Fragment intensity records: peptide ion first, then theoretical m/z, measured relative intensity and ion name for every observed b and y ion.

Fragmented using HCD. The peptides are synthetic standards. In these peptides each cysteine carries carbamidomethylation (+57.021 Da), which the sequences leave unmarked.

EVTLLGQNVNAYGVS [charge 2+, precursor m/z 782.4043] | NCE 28
106.050 8 y1
205.118 50 y2
229.118 31 b2
262.140 18 y3
330.166 46 b3
443.250 61 b4
556.334 69 b5
613.356 13 b6
741.414 31 b7
855.457 15 b8
954.525 51 b9
1008.474 13 y10
1068.568 30 b10
1121.559 38 y11
1139.605 100 b11
1359.690 38 b13

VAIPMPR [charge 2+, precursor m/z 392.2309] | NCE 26
171.113 23 b2
175.119 1 y1
250.636 19 y4^2
272.172 4 y2
284.197 3 b3
307.178 7 y5^2
403.212 3 y3
500.265 100 y4
613.349 11 y5
684.386 9 y6

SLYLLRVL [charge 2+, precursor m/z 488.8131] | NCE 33
132.102 1 y1
201.123 20 b2
231.170 1 y2
364.187 8 b3
387.271 9 y3
388.755 1 y6^2
500.355 46 y4
613.440 52 y5
746.456 3 b6
776.503 100 y6